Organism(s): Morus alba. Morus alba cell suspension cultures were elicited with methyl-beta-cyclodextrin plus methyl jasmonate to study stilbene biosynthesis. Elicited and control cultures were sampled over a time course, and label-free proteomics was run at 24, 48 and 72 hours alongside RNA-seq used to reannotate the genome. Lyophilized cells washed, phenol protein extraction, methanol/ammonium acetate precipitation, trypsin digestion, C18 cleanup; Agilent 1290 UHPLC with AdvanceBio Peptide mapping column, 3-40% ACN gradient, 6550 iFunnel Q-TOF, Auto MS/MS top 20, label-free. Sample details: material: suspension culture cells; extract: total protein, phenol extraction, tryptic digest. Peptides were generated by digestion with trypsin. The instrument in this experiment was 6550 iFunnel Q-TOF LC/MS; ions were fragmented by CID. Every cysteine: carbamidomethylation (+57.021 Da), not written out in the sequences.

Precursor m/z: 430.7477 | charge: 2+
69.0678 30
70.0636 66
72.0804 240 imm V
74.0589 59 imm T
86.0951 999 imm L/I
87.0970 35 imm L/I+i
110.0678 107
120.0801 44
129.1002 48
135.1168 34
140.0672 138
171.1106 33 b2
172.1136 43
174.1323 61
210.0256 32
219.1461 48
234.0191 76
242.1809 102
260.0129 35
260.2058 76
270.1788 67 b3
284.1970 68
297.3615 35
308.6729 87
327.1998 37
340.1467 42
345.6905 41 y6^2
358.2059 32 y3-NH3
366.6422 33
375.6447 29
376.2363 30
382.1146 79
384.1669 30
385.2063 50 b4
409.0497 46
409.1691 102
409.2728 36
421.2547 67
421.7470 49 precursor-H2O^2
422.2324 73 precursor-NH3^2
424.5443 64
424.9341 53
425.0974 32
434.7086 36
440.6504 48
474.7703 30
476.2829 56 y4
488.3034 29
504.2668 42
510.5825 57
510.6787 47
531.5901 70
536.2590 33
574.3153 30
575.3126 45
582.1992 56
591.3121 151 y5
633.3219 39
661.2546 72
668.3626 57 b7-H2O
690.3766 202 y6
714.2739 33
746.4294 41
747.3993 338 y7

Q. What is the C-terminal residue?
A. R (arginine).

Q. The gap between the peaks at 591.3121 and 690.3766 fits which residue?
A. Subtraction gives 99.0645, which matches the residue mass of valine (V) (99.0684).

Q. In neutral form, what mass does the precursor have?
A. 859.481 Da, calculated as (m/z − 1.00728) × 2.

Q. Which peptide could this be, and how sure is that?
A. IGVDTSLR [probable]

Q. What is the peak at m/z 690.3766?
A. What appears at m/z 690.3766 is y6, namely the last 6 residues (VDTSLR), charge 1+.